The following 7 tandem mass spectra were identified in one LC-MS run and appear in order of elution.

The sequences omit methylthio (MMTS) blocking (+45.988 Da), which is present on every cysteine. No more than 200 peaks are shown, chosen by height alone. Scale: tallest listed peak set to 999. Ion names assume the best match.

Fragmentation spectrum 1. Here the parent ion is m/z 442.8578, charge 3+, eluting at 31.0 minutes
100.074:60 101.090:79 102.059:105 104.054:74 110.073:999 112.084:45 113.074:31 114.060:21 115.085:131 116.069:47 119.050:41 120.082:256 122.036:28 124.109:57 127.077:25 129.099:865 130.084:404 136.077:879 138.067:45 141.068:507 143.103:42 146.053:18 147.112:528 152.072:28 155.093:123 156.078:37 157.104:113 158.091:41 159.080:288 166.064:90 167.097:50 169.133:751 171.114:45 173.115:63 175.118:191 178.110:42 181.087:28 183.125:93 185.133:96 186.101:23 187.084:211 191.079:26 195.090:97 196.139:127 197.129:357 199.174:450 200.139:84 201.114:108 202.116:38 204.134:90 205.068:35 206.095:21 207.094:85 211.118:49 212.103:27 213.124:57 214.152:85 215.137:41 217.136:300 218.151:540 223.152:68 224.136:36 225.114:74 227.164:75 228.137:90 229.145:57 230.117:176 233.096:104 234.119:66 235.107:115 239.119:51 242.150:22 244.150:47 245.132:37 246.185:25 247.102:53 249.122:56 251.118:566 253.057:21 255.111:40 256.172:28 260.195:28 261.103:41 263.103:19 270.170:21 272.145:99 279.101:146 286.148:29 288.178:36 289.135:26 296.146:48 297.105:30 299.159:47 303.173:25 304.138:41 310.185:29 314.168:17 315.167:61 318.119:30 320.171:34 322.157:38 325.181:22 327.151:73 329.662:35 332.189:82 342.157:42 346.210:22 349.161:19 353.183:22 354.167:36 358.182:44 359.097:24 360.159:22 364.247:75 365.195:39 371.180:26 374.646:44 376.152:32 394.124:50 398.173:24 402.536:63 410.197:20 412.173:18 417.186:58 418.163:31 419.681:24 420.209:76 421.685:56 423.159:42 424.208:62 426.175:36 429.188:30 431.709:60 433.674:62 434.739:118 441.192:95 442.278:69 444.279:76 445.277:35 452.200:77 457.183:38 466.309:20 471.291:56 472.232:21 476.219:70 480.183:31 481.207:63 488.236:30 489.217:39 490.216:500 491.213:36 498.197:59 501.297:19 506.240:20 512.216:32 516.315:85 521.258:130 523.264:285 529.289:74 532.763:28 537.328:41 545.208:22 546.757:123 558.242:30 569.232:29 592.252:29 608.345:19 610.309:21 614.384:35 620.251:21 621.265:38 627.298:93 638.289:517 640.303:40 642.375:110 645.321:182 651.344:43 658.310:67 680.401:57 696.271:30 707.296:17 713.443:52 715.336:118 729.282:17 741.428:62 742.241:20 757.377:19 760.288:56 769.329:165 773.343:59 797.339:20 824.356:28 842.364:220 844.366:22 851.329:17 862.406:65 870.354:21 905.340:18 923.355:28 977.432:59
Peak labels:
147.112	y_1
218.151	y_2
420.209	y_4
521.258	y_5
658.310	y_6
329.662	y_6^2
715.336	y_7
862.406	y_8
431.709	y_8^2
977.432	y_9
489.217	y_9^2
130.084	y_1-NH3
200.139	y_2-H2O
315.167	y_3-H2O
640.303	y_6-H2O
349.161	y_7-H2O^2
342.157	int. FGH
394.124	int. DYD
457.183	int. DFGH
110.073	Imm-H
120.082	Imm-F
136.077	Imm-Y
First choice: ADYDFGHTSDAK
ID confidence: almost certain
Elemental formula: C57H79N15O22 | Calculated mass: 1325.5524 Da | Matched intensity: 24% | Bonds covered: 8 of 11
Probably mixed in: LMDAYNR [z=2] - y_1 175.118, b_2 245.132, b_3 360.159, y_4 523.264, y_5 638.289, y_6 769.329

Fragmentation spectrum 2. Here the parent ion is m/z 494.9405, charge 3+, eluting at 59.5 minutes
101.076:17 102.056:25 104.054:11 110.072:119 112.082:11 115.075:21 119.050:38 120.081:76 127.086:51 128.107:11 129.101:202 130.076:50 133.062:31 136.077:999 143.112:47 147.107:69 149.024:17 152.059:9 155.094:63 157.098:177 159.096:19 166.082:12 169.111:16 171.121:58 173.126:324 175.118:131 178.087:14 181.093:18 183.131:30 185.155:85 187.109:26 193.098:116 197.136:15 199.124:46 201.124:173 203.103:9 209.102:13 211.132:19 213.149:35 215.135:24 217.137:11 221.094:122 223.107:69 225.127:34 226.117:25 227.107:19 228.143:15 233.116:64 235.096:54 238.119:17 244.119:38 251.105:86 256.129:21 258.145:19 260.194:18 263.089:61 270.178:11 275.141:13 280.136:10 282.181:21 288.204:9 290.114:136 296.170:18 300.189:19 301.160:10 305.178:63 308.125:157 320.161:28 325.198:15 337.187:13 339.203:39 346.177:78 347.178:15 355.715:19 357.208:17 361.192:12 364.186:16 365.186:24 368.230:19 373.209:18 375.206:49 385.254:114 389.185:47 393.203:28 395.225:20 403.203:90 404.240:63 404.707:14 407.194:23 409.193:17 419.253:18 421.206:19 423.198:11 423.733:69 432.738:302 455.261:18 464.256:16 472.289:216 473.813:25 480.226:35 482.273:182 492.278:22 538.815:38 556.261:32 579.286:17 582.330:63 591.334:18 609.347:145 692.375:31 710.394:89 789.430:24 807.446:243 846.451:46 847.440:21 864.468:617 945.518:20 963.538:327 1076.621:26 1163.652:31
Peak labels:
175.118	y_1
288.204	y_2
385.254	y_3
472.289	y_4
609.347	y_5
305.178	y_5^2
710.394	y_6
807.446	y_7
864.468	y_8
432.738	y_8^2
963.538	y_9
482.273	y_9^2
1076.621	y_10
538.815	y_10^2
1163.652	y_11
582.330	y_11^2
692.375	y_13^2
157.098	b_2
320.161	b_3
407.194	b_4
368.230	y_3-NH3
455.261	y_4-NH3
591.334	y_5-H2O
296.170	y_5-H2O^2
789.430	y_7-H2O
395.225	y_7-H2O^2
846.451	y_8-H2O
847.440	y_8-NH3
423.733	y_8-H2O^2
945.518	y_9-H2O
389.185	b_4-H2O
129.101	a_2
193.098	int. GY-CO
201.124	int. SI
221.094	int. GY
223.107	int. YS-CO
238.119	int. GPT-H2O
251.105	int. YS
256.129	int. GPT
282.181	int. SIV-H2O
290.114	int. GYS-H2O
300.189	int. SIV
308.125	int. GYS
346.177	int. YSI-H2O
364.186	int. YSI
421.206	int. GYSI
423.198	int. PTHS
110.072	Imm-H
136.077	Imm-Y
347.178	int. YSI-H2O M+1
First choice: VGYSIVGPTHSPLR
ID confidence: almost certain
Elemental formula: C67H107N19O19 | Calculated mass: 1481.7991 Da | Matched intensity: 71% | Bonds covered: 13 of 13

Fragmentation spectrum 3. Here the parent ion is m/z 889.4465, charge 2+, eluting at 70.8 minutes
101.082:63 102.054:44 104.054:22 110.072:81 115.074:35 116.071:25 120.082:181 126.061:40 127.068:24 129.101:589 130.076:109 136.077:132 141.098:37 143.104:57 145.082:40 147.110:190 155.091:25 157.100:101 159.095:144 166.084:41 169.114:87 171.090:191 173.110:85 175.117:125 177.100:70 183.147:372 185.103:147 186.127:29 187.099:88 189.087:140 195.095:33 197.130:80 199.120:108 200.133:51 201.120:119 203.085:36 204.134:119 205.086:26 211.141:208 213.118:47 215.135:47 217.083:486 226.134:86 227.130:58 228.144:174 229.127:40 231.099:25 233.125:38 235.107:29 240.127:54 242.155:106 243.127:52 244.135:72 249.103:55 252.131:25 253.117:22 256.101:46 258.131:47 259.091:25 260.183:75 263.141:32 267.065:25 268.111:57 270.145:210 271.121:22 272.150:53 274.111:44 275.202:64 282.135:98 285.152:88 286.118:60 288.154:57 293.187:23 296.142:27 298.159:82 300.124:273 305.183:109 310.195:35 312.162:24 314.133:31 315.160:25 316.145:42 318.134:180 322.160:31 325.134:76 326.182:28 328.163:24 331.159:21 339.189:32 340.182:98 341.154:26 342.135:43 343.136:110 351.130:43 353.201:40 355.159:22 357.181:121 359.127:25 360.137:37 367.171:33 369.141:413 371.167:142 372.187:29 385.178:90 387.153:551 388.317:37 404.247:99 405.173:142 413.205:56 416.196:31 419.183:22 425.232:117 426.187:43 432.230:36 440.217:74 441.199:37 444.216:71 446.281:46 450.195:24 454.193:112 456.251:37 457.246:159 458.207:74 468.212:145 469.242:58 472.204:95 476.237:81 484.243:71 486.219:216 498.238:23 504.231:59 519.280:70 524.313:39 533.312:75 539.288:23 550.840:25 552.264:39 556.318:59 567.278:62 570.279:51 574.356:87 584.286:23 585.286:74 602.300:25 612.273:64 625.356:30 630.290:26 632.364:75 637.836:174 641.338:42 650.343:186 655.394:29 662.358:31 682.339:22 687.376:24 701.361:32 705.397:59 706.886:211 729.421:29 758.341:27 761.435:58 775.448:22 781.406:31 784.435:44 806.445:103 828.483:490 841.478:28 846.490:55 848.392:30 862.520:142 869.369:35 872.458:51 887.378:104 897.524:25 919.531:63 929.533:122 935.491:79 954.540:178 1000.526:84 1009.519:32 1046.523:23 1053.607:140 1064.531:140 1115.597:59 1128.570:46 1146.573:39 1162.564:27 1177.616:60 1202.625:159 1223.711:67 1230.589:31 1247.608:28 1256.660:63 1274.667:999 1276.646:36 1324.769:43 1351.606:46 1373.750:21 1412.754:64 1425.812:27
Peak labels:
574.356	y_5
705.397	y_6
806.445	y_7
935.491	y_8
1064.531	y_9
1177.616	y_10
1274.667	y_11
637.836	y_11^2
687.376	y_12^2
781.406	y_14^2
217.083	b_2
318.134	b_3
504.231	b_5
129.101	y_1-H2O
1046.523	y_9-H2O
1256.660	y_11-H2O
387.153	b_4-H2O
486.219	b_5-H2O
189.087	a_2
476.237	a_5
270.145	int. TSV-H2O
288.154	int. TSV
570.279	int. PIEET
102.054	Imm-E
104.054	Imm-M
First choice: TDTSVPIEETMGELKK
ID confidence: almost certain
Elemental formula: C75H128N18O29S | Calculated mass: 1776.8815 Da | Matched intensity: 27% | Bonds covered: 10 of 15

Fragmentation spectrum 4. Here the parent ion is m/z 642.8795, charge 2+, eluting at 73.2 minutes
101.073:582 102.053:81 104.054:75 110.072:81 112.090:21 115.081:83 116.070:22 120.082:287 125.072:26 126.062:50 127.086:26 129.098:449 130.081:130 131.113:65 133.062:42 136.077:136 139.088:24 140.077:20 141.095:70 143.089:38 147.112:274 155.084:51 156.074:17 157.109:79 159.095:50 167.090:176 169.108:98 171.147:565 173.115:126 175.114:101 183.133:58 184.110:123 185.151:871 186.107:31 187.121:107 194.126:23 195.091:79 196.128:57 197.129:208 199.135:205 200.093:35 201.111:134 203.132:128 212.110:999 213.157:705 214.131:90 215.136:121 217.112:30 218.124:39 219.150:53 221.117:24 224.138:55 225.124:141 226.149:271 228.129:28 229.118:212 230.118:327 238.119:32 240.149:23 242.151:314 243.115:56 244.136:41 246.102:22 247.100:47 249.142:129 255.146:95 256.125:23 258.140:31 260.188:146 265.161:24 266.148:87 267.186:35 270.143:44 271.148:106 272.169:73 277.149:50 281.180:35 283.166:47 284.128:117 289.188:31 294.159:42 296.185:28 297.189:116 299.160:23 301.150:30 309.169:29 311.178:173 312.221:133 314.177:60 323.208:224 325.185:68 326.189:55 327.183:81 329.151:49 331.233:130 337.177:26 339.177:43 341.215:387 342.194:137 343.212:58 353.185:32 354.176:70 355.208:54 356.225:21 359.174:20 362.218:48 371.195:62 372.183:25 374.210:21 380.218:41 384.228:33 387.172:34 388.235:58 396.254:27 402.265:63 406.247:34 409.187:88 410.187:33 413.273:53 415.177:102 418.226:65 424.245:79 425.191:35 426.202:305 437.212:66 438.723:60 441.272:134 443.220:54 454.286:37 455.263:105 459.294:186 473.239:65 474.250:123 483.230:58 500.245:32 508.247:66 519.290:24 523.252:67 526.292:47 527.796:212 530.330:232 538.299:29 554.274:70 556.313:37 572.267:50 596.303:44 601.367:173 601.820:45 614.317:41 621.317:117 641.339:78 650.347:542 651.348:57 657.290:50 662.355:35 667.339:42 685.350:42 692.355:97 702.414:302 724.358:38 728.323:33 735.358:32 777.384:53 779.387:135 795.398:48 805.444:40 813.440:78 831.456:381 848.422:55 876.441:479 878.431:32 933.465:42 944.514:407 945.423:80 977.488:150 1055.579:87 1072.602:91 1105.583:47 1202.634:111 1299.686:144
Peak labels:
147.112	y_1
331.233	y_3
402.265	y_4
459.294	y_5
530.330	y_6
601.367	y_7
702.414	y_8
831.456	y_9
1072.602	y_11
213.157	b_2
341.215	b_3
813.440	y_9-H2O
1055.579	y_11-NH3
527.796	y_11-H2O^2
323.208	b_3-H2O
301.150	int. TAAG
371.195	int. QLE
First choice: VLQLETAAGAAIK
ID confidence: almost certain
Elemental formula: C57H101N15O18 | Calculated mass: 1283.7449 Da | Matched intensity: 18% | Bonds covered: 10 of 12

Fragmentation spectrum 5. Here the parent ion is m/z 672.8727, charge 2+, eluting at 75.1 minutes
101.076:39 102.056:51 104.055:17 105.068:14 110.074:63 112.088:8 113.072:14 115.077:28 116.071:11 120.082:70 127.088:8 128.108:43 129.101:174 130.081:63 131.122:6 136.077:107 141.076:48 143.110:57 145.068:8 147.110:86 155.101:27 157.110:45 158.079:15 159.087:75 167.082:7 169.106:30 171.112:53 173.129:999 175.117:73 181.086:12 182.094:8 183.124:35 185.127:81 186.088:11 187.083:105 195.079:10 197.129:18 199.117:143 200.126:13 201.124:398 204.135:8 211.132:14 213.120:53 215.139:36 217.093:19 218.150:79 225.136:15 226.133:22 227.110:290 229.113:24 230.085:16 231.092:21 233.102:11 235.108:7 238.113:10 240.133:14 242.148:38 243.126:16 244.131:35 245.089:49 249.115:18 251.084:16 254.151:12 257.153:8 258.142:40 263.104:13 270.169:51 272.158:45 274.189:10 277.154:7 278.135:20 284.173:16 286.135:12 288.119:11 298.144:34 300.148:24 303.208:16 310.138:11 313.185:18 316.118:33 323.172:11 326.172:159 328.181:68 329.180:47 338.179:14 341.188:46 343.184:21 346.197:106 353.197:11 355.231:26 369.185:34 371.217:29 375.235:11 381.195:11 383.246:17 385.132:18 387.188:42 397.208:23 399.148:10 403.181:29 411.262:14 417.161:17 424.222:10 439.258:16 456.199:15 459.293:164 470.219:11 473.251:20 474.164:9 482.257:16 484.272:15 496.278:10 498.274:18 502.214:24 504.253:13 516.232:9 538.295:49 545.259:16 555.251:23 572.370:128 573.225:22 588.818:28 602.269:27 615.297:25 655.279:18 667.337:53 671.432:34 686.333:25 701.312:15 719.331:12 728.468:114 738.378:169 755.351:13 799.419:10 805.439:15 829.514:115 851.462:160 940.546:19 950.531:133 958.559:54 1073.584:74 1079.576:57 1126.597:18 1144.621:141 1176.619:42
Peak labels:
218.150	y_2
459.293	y_4
572.370	y_5
728.468	y_7
829.514	y_8
958.559	y_9
1073.584	y_10
1144.621	y_11
201.124	b_2
272.158	b_3
387.188	b_4
516.232	b_5
129.101	y_1-H2O
329.180	y_3-NH3
940.546	y_9-H2O
254.151	b_3-H2O
755.351	b_8-H2O
173.129	a_2
288.119	int. ETG
313.185	int. LQA
417.161	int. ADET
102.056	Imm-E
First choice: SIADETGVILQAK
ID confidence: almost certain
Elemental formula: C58H101N15O21 | Calculated mass: 1343.7296 Da | Matched intensity: 39% | Bonds covered: 8 of 12
Probably mixed in: VAPEVIAEYTVR [z=2] - b_2 171.112, y_1 175.117, y_2 274.189, y_3 375.235, b_4 397.208, b_5 496.278, y_4 538.295, y_5 667.337, y_6 738.378, y_7 851.462, y_8 950.531, y_9 1079.576, y_10 1176.619

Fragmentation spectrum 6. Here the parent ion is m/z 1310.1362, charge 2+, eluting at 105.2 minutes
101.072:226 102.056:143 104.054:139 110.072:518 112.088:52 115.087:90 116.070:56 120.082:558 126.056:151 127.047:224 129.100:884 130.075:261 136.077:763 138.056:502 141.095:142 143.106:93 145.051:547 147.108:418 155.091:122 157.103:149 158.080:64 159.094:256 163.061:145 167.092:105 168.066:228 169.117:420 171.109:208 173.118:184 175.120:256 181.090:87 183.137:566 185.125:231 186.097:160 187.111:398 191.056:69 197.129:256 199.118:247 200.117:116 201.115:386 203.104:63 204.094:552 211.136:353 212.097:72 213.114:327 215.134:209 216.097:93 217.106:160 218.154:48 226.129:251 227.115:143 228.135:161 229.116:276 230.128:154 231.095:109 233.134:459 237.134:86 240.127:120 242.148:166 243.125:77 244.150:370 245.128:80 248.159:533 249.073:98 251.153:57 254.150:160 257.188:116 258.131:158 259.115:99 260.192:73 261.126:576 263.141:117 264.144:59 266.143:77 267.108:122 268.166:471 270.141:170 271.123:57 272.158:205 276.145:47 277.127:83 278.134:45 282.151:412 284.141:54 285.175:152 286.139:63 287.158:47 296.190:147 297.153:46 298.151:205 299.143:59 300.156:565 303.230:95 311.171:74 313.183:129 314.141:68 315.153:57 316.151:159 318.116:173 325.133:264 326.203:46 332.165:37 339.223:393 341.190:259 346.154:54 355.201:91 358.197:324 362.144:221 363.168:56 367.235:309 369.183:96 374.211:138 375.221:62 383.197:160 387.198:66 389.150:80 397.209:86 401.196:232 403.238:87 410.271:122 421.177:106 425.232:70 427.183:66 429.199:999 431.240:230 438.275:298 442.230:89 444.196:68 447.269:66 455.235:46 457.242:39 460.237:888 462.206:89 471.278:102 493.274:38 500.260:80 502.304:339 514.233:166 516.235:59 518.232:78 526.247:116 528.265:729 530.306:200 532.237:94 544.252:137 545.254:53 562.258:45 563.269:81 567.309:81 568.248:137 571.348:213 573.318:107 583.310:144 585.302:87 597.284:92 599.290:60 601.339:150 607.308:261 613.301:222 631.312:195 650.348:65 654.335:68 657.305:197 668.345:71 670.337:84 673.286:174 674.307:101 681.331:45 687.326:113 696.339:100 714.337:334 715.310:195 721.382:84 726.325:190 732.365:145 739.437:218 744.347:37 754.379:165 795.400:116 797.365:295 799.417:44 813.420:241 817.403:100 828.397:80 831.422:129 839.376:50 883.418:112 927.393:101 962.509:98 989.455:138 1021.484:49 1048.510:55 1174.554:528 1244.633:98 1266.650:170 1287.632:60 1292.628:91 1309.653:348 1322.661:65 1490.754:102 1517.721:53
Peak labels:
248.159	y_2
460.237	y_4
607.308	y_5
754.379	y_6
883.418	y_7
1174.554	y_10
1287.632	y_11
1517.721	y_13
261.126	b_2
374.211	b_3
530.306	b_5
601.339	b_6
817.403	b_8
989.455	b_10
442.230	y_4-H2O
502.304	a_5
102.056	Imm-E
110.072	Imm-H
120.082	Imm-F
136.077	Imm-Y
First choice: YPIGVASEGDITELPGHEFFPDTK
ID confidence: highly likely
Elemental formula: C120H175N27O39 | Calculated mass: 2618.2540 Da | Matched intensity: 17% | Bonds covered: 14 of 23

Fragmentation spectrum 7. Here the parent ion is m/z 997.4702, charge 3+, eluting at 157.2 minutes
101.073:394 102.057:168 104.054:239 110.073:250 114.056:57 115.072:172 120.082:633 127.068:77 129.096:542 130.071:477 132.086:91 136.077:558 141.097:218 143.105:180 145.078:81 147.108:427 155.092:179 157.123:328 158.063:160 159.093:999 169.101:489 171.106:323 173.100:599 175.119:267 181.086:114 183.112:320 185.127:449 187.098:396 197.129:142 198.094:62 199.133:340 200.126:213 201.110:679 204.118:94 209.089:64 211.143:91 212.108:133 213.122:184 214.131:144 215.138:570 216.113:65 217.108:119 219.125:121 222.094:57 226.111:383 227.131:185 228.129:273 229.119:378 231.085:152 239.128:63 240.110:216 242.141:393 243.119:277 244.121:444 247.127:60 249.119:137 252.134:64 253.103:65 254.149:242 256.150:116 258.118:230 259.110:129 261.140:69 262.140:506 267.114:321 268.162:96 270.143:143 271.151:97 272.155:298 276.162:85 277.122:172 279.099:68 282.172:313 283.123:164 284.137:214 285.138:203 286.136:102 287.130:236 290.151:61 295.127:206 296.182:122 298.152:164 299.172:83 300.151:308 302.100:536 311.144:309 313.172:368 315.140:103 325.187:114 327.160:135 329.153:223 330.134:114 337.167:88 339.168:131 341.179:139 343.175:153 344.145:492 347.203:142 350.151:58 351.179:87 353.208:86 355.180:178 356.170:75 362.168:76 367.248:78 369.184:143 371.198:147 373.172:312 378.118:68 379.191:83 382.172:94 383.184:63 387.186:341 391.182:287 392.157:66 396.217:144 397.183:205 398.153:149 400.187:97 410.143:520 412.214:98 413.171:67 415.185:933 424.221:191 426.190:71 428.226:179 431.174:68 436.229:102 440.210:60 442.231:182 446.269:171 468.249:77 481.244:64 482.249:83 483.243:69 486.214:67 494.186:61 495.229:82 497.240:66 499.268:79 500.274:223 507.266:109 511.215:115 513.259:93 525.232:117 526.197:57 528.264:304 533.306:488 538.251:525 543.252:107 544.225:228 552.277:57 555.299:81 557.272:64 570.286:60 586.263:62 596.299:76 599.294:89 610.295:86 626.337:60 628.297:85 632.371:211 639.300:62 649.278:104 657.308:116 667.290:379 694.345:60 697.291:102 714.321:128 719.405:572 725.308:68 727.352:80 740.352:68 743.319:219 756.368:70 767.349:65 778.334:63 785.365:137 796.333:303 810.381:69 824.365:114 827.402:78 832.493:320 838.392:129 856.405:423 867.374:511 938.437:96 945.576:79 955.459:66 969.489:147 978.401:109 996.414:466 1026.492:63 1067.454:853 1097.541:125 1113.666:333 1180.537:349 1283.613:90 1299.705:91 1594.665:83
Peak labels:
262.140	y_2
391.182	y_3
538.251	y_4
667.290	y_5
796.333	y_6
867.374	y_7
1067.454	y_9
1180.537	y_10
229.119	b_2
344.145	b_3
415.185	b_4
528.264	b_5
657.308	b_6
785.365	b_7
856.405	b_8
969.489	b_9
1097.541	b_10
373.172	y_3-H2O
649.278	y_5-H2O
978.401	y_8-H2O
639.300	b_6-H2O
838.392	b_8-H2O
387.186	a_4
500.274	a_5
302.100	int. DDA
428.226	int. IQW
442.231	int. AIEQ
499.268	int. AIQW
543.252	int. QWLD
120.082	Imm-F
159.093	Imm-W
First choice: IDDAIEQAIQWLDGNQLAEAEEFEDK
ID confidence: almost certain
Elemental formula: C130H196N32O49 | Calculated mass: 2989.3829 Da | Matched intensity: 27% | Bonds covered: 17 of 25

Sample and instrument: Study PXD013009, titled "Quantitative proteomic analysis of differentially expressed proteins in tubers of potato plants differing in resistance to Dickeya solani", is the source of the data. Species: Solanum tuberosum. The study compares tuber proteomes of potato cultivars and diploid Solanum hybrid clones that are highly resistant or susceptible to the soft-rot bacterium Dickeya solani. Tubers were wounded and inoculated with bacteria, mock-inoculated with water, or left intact, and sampled 8 hours later for label-free proteomics. The sample: material: tuber tissue. Protein digestion was performed with trypsin. The instrument used was Q Exactive.